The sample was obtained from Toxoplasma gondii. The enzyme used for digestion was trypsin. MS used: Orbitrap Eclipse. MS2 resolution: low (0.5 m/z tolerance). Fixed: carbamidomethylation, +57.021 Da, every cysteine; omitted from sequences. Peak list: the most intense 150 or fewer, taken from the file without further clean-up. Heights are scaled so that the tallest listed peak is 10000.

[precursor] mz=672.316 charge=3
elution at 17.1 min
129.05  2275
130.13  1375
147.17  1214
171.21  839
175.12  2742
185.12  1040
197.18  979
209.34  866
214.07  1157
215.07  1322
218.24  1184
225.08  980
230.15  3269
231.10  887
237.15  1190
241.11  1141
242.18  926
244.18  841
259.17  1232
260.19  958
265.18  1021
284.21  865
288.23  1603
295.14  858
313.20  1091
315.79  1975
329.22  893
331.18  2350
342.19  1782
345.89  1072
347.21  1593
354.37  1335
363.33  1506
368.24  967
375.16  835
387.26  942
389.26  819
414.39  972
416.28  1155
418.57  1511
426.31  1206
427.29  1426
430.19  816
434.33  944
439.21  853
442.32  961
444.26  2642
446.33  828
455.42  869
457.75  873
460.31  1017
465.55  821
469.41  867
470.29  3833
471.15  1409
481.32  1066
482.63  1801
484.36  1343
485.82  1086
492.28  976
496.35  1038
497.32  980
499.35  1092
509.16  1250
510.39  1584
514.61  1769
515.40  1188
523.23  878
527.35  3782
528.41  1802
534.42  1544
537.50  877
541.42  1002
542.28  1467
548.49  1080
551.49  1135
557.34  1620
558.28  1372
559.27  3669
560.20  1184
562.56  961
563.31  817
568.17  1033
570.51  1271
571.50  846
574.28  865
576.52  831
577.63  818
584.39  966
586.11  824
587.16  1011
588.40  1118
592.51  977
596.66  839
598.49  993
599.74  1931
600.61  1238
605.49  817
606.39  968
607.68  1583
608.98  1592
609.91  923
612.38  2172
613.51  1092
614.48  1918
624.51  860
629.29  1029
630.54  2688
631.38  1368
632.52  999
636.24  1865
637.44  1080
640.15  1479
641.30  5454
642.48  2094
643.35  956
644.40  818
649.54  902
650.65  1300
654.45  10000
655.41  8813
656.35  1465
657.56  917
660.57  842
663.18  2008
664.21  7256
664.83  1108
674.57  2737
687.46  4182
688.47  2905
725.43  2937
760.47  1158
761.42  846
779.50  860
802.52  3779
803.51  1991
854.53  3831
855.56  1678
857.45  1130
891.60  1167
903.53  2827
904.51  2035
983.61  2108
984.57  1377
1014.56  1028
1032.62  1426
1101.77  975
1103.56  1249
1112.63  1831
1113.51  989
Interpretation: RGQQGPTEEETDGPSVEAK (confident)
PTMs: none; Elemental formula: C81H131N25O35; Backbone bonds with an ion: 13 of 18; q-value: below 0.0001; Species: Toxoplasma gondii; Neutral mass: 2013.926 Da; Residues whose order the peaks leave open: R1-Q3, P6-T7, G13-S15
Fragment assignments: 147.17: y1 +K | 218.24: y2 +A | 347.21: y3 +E | 446.33: y4 +V | 687.46: y7 +GPS | 802.52: y8 +D | 903.53: y9 +T | 1032.62: y10 +E | 342.19: b3 +RGQ | 470.29: b4 +Q | 527.35: b5 +G | 725.43: b7 +PT | 854.53: b8 +E | 983.61: b9 +E | 492.28: b9^2 | 1112.63: b10 +E | 197.18: b2-17 | 606.39: b6-18 | 471.15: b4 isotope | 528.41: b5 isotope | 803.51: y8 isotope | 855.56: b8 isotope | 904.51: y9 isotope | 984.57: b9 isotope | 1113.51: b10 isotope